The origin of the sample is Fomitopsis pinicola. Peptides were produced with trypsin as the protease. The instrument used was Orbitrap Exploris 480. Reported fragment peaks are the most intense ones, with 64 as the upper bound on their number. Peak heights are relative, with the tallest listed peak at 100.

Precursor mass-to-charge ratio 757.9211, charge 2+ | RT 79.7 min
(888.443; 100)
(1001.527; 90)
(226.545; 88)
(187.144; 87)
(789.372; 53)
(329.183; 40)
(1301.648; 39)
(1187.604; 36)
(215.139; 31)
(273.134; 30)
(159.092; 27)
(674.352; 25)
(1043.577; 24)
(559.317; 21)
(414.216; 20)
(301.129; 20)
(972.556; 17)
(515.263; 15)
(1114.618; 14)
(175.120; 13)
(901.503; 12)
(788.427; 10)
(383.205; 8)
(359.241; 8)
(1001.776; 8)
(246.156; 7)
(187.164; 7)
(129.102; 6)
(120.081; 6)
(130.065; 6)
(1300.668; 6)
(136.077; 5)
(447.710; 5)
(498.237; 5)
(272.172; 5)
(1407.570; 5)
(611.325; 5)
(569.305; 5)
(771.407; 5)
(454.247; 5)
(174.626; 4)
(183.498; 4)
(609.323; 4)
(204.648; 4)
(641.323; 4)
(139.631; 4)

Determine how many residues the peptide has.
Its length is 14 residues.

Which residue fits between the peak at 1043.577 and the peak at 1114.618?
A difference of 71.041 is observed; it matches alanine (A), residue mass 71.037.

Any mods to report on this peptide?
No, there is none to report.

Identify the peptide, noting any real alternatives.
LTWAAAINSEVLAR [99%]

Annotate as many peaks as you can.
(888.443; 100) none
(1001.527; 90) none
(226.545; 88) none
(187.144; 87) a2+
(789.372; 53) none
(329.183; 40) none
(1301.648; 39) none
(1187.604; 36) none
(215.139; 31) b2+
(273.134; 30) none
(159.092; 27) imm(W)
(674.352; 25) none
(1043.577; 24) y10+
(559.317; 21) none
(414.216; 20) none
(301.129; 20) none
(972.556; 17) y9+
(515.263; 15) none
(1114.618; 14) y11+
(175.120; 13) y1+
(901.503; 12) y8+
(788.427; 10) y7+
(383.205; 8) b3-H2O+
(359.241; 8) y3+
(1001.776; 8) none
(246.156; 7) y2+
(187.164; 7) none
(129.102; 6) none
(120.081; 6) none
(130.065; 6) none
(1300.668; 6) none
(136.077; 5) none
(447.710; 5) none
(498.237; 5) none
(272.172; 5) none
(1407.570; 5) none
(611.325; 5) none
(569.305; 5) none
(771.407; 5) y7-NH3+
(454.247; 5) b4-H2O+
(174.626; 4) none
(183.498; 4) none
(609.323; 4) none
(204.648; 4) none
(641.323; 4) none
(139.631; 4) none
Probably co-isolated: TINWLVDDAEIAR/2 at m/z 758.39, with b3+ = 329.18, b4+ = 515.26, y5+ = 559.32, y6+ = 674.35, y7+ = 789.37, y8+ = 888.44, y9+ = 1001.53, y10+ = 1187.60, y11+ = 1301.65